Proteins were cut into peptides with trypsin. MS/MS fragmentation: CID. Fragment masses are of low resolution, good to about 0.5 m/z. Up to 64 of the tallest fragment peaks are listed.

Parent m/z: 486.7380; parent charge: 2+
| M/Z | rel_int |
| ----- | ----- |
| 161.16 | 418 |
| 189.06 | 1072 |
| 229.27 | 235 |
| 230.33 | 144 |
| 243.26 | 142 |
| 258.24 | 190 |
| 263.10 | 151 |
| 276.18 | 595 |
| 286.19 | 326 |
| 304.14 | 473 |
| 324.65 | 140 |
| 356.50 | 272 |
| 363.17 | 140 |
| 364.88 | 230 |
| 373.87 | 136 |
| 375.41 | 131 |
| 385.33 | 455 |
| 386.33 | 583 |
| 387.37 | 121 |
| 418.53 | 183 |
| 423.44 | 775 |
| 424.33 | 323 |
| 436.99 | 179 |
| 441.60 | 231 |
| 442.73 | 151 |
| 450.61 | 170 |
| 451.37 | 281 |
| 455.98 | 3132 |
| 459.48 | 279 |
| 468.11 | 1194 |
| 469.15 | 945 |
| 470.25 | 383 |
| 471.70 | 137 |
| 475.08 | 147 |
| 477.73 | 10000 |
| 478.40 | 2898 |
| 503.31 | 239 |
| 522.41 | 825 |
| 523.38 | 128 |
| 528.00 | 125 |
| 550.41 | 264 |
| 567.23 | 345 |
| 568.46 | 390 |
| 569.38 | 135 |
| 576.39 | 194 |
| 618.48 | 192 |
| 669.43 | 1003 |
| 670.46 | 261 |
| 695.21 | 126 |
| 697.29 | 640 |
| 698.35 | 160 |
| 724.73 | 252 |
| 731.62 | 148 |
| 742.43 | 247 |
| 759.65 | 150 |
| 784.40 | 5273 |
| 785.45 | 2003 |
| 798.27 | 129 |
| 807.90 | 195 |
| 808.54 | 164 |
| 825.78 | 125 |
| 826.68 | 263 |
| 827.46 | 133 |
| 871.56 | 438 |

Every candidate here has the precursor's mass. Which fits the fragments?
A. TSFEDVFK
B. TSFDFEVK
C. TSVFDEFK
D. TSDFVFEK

Answer: D
Matched b and y ions: 4 for A, 7 for B, 6 for C and 12 for D.

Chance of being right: 99%
Interpreted peaks: 423.44 -> y(3)+ +FEK | 522.41 -> y(4)+ +V | 669.43 -> y(5)+ +F | 784.40 -> y(6)+ +D | 871.56 -> y(7)+ +S | 189.06 -> b(2)+ +TS | 304.14 -> b(3)+ +D | 451.37 -> b(4)+ +F | 550.41 -> b(5)+ +V | 697.29 -> b(6)+ +F | 286.19 -> b(3)-H2O+ | 161.16 -> a(2)+ | 477.73 -> p-H2O++ | 523.38 -> y(4)+ M+1 | 670.46 -> y(5)+ M+1 | 698.35 -> b(6)+ M+1 | 785.45 -> y(6)+ M+1